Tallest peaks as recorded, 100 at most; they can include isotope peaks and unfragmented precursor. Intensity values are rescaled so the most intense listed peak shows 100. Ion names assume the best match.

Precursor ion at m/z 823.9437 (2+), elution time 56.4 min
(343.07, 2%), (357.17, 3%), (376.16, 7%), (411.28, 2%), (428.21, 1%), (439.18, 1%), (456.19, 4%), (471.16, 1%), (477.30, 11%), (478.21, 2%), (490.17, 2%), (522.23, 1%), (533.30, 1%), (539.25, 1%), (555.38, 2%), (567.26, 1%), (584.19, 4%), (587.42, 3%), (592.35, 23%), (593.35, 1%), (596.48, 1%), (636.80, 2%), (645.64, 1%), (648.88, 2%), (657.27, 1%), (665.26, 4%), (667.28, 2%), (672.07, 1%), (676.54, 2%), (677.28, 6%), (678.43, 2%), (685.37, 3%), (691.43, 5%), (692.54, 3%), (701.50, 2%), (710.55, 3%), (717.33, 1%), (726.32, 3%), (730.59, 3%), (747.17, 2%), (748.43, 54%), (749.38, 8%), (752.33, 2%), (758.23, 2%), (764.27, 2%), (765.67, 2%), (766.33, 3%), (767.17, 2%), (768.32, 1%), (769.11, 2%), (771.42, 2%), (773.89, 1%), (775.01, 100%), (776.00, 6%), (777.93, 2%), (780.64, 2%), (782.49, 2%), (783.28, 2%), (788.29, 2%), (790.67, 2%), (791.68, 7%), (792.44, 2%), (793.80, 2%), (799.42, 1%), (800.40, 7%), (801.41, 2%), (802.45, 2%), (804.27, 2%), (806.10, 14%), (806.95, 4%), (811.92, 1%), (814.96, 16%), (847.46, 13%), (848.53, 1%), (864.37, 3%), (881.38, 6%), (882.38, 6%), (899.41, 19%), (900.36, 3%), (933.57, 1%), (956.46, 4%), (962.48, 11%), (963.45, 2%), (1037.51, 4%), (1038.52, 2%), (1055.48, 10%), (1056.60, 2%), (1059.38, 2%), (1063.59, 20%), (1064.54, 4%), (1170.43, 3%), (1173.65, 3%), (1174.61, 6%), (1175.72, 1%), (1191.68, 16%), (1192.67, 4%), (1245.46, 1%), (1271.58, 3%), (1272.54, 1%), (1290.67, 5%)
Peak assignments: 357.17: b3, 376.16: y1, 456.19: b4, 477.30: y2, 478.21: y2 M+1, 584.19: b5, 592.35: y3, 593.35: y3 M+1, 685.37: b6, 691.43: y4, 692.54: y4 M+1, 710.55: y11(2+), 748.43: y5, 749.38: y5 M+1, 782.49: b7-18, 800.40: b7, 801.41: b7 M+1, 814.96: precursor-18(2+), 847.46: y6, 848.53: y6 M+1, 881.38: b8-18, 899.41: b8, 900.36: b8 M+1, 956.46: b9, 962.48: y7, 963.45: y7 M+1, 1037.51: b10-18, 1055.48: b10, 1056.60: b10 M+1, 1063.59: y8, 1064.54: y8 M+1, 1170.43: b11, 1173.65: y9-18, 1174.61: y9-17, 1175.72: y9-17 M+1, 1191.68: y9, 1192.67: y9 M+1, 1271.58: b12, 1272.54: b12 M+1, 1290.67: y10
Plausible peptides:
1) INEVQTDVGVDTK[TMT6plex] [confident, 99%]
Molecular formula: C67[13C]4H120N17[15N]O26 | Matched intensity: 55% | Protein: Twinfilin-1 (TWF1, Q12792) | Protein's organism: Homo sapiens | Measured neutral mass: 1645.873 Da

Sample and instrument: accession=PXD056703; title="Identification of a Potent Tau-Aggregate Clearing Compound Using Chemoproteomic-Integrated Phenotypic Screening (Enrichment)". Sample source (organism): Homo sapiens. The sample: strain: SH-SY5Y; material: cell lysate; extract: streptavidin enrichment of probe-labelled proteins. The digesting enzyme was trypsin. Which instrument and fragmentation? Orbitrap Fusion Lumos and CID. Fragment m/z values are accurate only to about 0.5.